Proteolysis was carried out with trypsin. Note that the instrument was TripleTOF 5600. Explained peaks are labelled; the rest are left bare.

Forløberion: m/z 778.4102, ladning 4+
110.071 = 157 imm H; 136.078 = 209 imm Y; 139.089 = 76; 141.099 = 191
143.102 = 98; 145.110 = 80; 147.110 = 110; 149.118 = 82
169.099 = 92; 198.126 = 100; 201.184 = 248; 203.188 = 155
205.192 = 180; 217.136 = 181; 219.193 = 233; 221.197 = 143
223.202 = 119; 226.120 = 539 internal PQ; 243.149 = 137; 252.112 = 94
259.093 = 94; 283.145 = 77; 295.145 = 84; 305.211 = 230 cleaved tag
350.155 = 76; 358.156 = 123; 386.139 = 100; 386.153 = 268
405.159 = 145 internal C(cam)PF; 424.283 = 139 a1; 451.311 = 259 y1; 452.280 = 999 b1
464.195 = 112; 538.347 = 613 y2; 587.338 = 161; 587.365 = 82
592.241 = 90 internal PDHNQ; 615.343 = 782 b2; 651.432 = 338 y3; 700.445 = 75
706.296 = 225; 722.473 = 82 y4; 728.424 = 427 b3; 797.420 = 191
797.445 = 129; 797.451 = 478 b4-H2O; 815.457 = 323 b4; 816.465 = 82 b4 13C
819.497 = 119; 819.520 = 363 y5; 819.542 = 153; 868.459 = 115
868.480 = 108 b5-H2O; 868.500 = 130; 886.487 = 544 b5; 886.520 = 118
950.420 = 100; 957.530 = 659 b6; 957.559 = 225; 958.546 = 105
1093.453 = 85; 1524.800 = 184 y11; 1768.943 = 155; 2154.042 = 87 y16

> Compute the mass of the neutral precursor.
Neutral mass = 4 × (m/z − 1.00728) = 3109.612 Da.

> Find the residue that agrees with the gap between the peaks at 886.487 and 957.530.
The spacing comes out at 71.043. That corresponds to alanine (A), residue mass 71.037.

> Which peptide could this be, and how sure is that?
(itraq8)-FYLSAAPQC(cam)PFPDHNQNPALSK(itraq8) [99%]

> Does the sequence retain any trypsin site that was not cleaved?
No missed cleavages.

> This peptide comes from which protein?
Acidic endochitinase (Ahy_A02g009836, A0A445EI68), residues 183 to 204; the same sequence is also encoded elsewhere (other genes: 1).

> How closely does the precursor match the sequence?
The m/z should be 778.4049 in theory, so the error is +6.8 ppm.